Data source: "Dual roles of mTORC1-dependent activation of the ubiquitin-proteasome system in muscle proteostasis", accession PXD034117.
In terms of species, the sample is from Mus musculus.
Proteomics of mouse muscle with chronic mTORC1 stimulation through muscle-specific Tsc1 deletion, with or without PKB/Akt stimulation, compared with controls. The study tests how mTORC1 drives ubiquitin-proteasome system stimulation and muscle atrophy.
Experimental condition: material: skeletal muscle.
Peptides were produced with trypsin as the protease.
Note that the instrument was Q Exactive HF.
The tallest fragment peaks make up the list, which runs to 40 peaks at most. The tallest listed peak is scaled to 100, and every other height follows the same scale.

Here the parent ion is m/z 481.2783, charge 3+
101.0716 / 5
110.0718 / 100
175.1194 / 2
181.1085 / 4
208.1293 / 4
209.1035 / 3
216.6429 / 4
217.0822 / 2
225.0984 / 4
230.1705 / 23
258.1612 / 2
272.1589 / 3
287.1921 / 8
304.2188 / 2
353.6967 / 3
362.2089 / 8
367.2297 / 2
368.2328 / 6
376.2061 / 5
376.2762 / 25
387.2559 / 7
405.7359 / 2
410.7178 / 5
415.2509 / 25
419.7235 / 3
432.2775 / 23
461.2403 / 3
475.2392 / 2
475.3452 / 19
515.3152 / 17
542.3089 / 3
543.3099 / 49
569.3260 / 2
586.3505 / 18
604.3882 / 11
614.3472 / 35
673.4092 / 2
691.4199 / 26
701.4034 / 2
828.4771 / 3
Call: [+229.1629]-GQQAHSEVK[+229.1629], probability 0.99
Formula: C56[13C]8H106N16[15N]2O19
Explained intensity: 85%
Backbone bonds with an ion: 8 of 8
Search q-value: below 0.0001
Species: Mus musculus
Order not fixed by the main ion series: none
Peaks accounted for:
immonium Q 101.0716
immonium H 110.0718
internal AH-CO 181.1085
internal AH 209.1035
internal SE 217.0822
internal HS 225.0984
tag ion 230.1705
b_1+ 287.1921
b_5++ 376.2061
y_1+ 376.2762
a_2+ 387.2559
y_5-H2O++ 405.7359
b_6-H2O++ 410.7178
b_2+ 415.2509
b_6++ 419.7235
b_7-H2O++ 475.2392
y_2+ 475.3452
a_3+ 515.3152
b_3+ 543.3099
a_4+ 586.3505
y_3+ 604.3882
b_4+ 614.3472
y_4-H2O+ 673.4092
y_4+ 691.4199
y_5+ 828.4771